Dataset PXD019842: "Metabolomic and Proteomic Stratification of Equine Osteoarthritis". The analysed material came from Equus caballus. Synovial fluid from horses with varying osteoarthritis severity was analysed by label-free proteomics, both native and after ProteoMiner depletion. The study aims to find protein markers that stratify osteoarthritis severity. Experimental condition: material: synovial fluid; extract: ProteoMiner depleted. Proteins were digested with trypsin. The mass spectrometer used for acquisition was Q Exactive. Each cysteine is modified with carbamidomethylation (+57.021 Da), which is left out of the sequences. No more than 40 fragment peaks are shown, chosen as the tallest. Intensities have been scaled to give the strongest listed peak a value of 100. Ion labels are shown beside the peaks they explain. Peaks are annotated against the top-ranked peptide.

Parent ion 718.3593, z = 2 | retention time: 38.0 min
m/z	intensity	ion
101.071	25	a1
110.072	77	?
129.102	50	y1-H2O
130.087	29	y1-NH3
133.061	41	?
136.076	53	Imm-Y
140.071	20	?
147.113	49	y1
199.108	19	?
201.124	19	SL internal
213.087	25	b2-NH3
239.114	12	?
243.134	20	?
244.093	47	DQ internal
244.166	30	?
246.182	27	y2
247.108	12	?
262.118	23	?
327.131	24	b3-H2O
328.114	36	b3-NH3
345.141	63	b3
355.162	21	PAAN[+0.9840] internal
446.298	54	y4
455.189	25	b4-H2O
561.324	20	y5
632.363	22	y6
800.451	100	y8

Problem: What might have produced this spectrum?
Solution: QTDQYPAAN[+0.9840]SLVK
Match confidence: high